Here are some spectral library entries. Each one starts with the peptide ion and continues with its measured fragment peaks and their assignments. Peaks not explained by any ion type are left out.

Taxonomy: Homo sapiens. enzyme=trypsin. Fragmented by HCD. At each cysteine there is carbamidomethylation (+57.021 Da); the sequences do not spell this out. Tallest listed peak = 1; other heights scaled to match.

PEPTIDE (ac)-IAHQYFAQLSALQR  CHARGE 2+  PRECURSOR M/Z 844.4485
[
110.072, 0.64 (imm H)
120.081, 0.19 (imm F)
136.076, 0.21 (imm Y)
175.119, 0.22 (y1)
181.110, 0.08 (AH-CO internal)
209.104, 0.21 (AH internal)
266.126, 0.21 (HQ internal)
336.204, 0.28 (a3)
337.162, 0.17 (AHQ internal)
364.199, 0.62 (b3)
487.302, 0.09 (y4)
492.258, 0.71 (b4)
574.333, 0.23 (y5)
627.326, 0.08 (a5)
655.321, 0.34 (b5)
687.419, 0.17 (y6)
731.384, 0.47 (y12 2+)
766.905, 0.18 (y13 2+)
802.389, 0.23 (b6)
815.477, 0.24 (y7)
835.941, 0.29 (prec-NH3 2+)
873.434, 0.11 (b7)
886.514, 0.48 (y8)
973.498, 0.18 (a8)
1001.485, 0.13 (b8)
1033.582, 0.75 (y9)
1196.645, 1.00 (y10)
1307.683, 0.17 (y11-NH3)
1324.708, 0.84 (y11)
]
Posterior probability: 0.99

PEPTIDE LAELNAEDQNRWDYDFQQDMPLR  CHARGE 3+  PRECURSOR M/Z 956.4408
[
101.072, 0.07 (imm Q)
102.056, 0.12 (imm E)
120.081, 0.26 (imm F)
136.076, 0.11 (imm Y)
157.134, 0.63 (a2)
175.119, 0.24 (y1)
185.129, 1.00 (b2)
201.087, 0.18 (AE internal)
215.139, 0.14 (EL-CO internal)
225.124, 0.08 (EL-H2O internal)
228.135, 0.13 (LN internal)
243.135, 0.07 (EL internal)
244.093, 0.08 (DQ internal)
276.135, 0.27 (FQ internal)
286.176, 0.10 (a3)
314.171, 0.87 (b3)
339.167, 0.12 (ELN-H2O internal)
357.177, 0.09 (ELN internal)
368.230, 0.10 (y3-NH3)
385.256, 0.27 (y3)
399.261, 0.09 (a4)
427.256, 0.09 (b4)
428.215, 0.09 (AELN internal)
516.297, 0.70 (y4)
524.272, 0.11 (b5-NH3)
631.324, 0.15 (y5)
759.383, 0.26 (y6)
887.440, 0.17 (y7)
942.426, 0.08 (y14 2+)
997.947, 0.10 (y15-NH3 2+)
1006.459, 0.30 (y15 2+)
1034.509, 0.43 (y8)
1063.971, 0.26 (y16 2+)
1119.490, 0.08 (y17-H2O 2+)
1128.492, 0.39 (y17 2+)
1149.535, 0.12 (y9)
1164.012, 0.44 (y18 2+)
1212.525, 0.18 (y19-NH3 2+)
1221.034, 0.77 (y19 2+)
1277.575, 0.36 (y20 2+)
1312.602, 0.18 (y10)
1333.100, 0.10 (y21-H2O 2+)
1342.096, 0.23 (y21 2+)
1377.619, 0.11 (y22 2+)
1427.627, 0.08 (y11)
]
Posterior probability: 0.99

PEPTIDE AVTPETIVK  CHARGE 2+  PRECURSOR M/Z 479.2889
[
129.104, 0.05 (y1-H2O)
130.087, 0.05 (y1-NH3)
143.119, 1.00 (a2)
147.114, 0.15 (y1)
171.114, 0.65 (b2)
199.110, 0.06 (TP internal)
201.124, 0.03 (VT internal)
227.104, 0.03 (PE internal)
246.183, 0.04 (y2)
272.162, 0.14 (b3)
310.141, 0.11 (TPE-H2O internal)
328.152, 0.16 (TPE internal)
343.711, 0.45 (y6 2+)
394.235, 0.27 (y7 2+)
429.199, 0.04 (TPET internal)
441.238, 0.14 (PETI internal)
460.316, 0.16 (y4)
470.282, 0.06 (prec-H2O 2+)
589.361, 0.17 (y5)
686.414, 0.86 (y6)
787.462, 0.81 (y7)
]
Posterior probability: 0.99

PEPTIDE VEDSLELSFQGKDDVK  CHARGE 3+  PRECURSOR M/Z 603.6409
[
120.082, 0.11 (imm F)
129.103, 0.16 (y1-H2O)
130.087, 0.08 (y1-NH3)
147.114, 0.27 (y1)
201.125, 1.00 (a2)
215.141, 0.07 (LE-CO internal)
229.120, 0.50 (b2)
243.135, 0.13 (LE internal)
245.079, 0.09 (ED internal)
246.183, 0.53 (y2)
312.158, 0.07 (SLE-H2O internal)
316.152, 0.11 (a3)
330.167, 0.10 (SLE internal)
332.112, 0.07 (EDS internal)
344.148, 0.09 (b3)
361.211, 0.09 (y3)
445.196, 0.20 (EDSL internal)
476.240, 0.08 (y4)
512.266, 0.10 (y9 2+)
568.805, 0.13 (y10 2+)
633.326, 0.19 (y11 2+)
644.333, 0.07 (y6-NH3)
661.359, 0.29 (y6)
689.869, 0.18 (y12 2+)
733.384, 0.18 (y13 2+)
772.393, 0.13 (y7-NH3)
782.393, 0.08 (y14-NH3 2+)
789.416, 0.08 (y7)
790.900, 0.64 (y14 2+)
846.416, 0.17 (y15-H2O 2+)
855.423, 0.35 (y15 2+)
936.485, 0.22 (y8)
1023.519, 0.54 (y9)
1136.606, 0.27 (y10)
1265.643, 0.15 (y11)
]
Posterior probability: 0.99

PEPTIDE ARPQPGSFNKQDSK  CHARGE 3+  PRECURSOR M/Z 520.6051
[
120.082, 0.26 (imm F)
129.103, 0.59 (y1-H2O)
130.087, 0.13 (y1-NH3)
147.114, 0.16 (y1)
198.125, 0.05 (PQ-CO internal)
211.120, 0.47 (b2-NH3)
216.136, 0.24 (y2-H2O)
226.120, 0.23 (PQ internal)
228.146, 0.27 (b2)
234.146, 1.00 (y2)
275.661, 0.09 (b5 2+)
304.173, 0.15 (b6 2+)
349.175, 0.08 (y3)
372.189, 0.08 (KQD internal)
425.263, 0.19 (a4)
453.260, 0.91 (b4)
459.224, 0.10 (y4-H2O)
460.206, 0.16 (y4-NH3)
477.233, 0.15 (y4)
514.934, 0.15 (prec-NH3 3+)
597.318, 0.19 (b11-H2O 2+)
597.812, 0.19 (b11-NH3 2+)
605.329, 0.10 (y5)
606.324, 0.13 (b11 2+)
607.335, 0.22 (b6)
654.830, 0.05 (b12-H2O 2+)
655.324, 0.29 (b12-NH3 2+)
663.835, 0.50 (b12 2+)
666.374, 0.13 (a7)
676.359, 0.15 (b7-H2O)
694.370, 0.32 (b7)
719.374, 0.19 (y6)
813.443, 0.12 (a8)
841.437, 0.11 (b8)
866.438, 0.08 (y7)
955.480, 0.24 (b9)
1010.493, 0.05 (y9)
]
Posterior probability: 0.99